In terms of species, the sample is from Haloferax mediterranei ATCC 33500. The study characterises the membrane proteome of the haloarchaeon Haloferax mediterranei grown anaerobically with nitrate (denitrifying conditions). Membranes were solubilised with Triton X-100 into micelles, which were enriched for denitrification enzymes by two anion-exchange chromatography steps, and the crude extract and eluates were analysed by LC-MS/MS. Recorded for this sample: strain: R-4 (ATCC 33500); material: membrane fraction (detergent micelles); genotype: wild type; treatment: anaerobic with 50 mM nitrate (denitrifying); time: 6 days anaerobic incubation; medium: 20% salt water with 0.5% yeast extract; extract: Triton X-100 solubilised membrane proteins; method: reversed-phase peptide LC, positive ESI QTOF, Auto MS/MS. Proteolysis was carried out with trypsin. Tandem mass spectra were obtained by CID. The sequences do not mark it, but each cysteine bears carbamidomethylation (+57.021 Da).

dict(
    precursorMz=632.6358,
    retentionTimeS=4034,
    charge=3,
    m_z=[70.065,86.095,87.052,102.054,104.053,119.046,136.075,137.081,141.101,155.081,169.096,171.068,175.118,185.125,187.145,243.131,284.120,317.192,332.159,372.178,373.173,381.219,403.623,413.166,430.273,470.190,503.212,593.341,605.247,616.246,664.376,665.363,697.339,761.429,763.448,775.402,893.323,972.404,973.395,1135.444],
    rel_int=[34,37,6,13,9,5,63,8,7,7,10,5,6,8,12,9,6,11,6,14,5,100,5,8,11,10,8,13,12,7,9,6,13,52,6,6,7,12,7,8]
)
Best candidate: LEEMPGEEGYPAYLAAR
Confidence: 99%
PTMs: none
Calculated mass: 1894.8771 Da
Error: +4.5 ppm
Taxon: Haloferax mediterranei
Residues the ladder does not order: L1-E2, P5-G9
Peak identities:
y7²⁺ 381.219
imm(Y) 136.075
y7 761.429
imm(L/I) 86.095
imm(P) 70.065
b3 372.178
y5 593.341
y13²⁺ 697.339
imm(E) 102.054
b9 972.404
y3 317.192
y4 430.273
int PA 169.096
int PGEEG 470.190
b2 243.131
imm(M) 104.053
y6 664.376
b4 503.212
int PGEE 413.166
b10 1135.444
int PG 155.081
int PA-CO 141.101
y1 175.118
int YPA 332.159